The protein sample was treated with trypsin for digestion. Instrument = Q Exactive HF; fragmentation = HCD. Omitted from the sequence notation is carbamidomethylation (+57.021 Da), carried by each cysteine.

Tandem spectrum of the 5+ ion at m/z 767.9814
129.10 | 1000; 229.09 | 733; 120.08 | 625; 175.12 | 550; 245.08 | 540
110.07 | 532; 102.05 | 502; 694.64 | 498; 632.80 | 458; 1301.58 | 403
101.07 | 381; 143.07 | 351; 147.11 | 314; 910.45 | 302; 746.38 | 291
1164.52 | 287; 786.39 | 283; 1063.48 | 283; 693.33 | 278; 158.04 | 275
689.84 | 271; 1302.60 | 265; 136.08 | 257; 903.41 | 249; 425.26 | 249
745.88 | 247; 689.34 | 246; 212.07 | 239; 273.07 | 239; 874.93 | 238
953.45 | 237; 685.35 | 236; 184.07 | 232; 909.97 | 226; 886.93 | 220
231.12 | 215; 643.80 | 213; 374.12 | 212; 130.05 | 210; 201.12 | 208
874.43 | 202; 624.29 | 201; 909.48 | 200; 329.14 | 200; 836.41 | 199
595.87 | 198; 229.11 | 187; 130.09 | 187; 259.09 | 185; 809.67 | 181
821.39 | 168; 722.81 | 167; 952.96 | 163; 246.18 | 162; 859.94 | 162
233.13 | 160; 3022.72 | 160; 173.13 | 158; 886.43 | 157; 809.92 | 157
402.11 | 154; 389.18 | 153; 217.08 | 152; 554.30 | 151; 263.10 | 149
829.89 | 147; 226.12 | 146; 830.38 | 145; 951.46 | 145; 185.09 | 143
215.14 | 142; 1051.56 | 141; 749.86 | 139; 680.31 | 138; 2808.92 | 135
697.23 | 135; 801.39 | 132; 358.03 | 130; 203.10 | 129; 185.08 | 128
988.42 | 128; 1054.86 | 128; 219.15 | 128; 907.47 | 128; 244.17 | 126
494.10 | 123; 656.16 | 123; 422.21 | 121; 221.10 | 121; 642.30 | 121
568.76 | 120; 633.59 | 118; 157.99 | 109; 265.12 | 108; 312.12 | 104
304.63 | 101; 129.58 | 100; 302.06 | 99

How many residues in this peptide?
Residue count: 32.

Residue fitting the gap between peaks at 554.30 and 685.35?
The peaks are 131.05 apart, matching methionine (M) with residue mass 131.04.

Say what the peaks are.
{"175.12": "y1 +R", "425.26": "y3 +HI", "554.30": "y4 +E", "685.35": "y5 +M", "786.39": "y6 +T", "1063.48": "y8 +NY", "829.89": "y13++", "903.41": "y14++ +F", "952.96": "y15++ +V", "229.09": "b2 +NN", "568.76": "b10++", "632.80": "b11++ +Q", "422.21": "b11+++", "689.34": "b12++ +L", "745.88": "b13++ +I", "809.92": "b14++ +Q", "874.43": "b15++ +E", "909.97": "b16++ +A", "642.30": "y10-H2O++", "821.39": "y13-NH3++", "212.07": "b2-NH3", "624.29": "b11-NH3++", "801.39": "b14-NH3++", "329.14": "int. QEA", "101.07": "immonium Q", "102.05": "immonium E", "110.07": "immonium H", "120.08": "immonium F", "136.08": "immonium Y", "689.84": "b12++ isotope", "746.38": "b13++ isotope", "874.93": "b15++ isotope"}

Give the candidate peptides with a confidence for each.
NNIDKLEGDHQLIQEALVFDNKHTNYTMEHIR [high]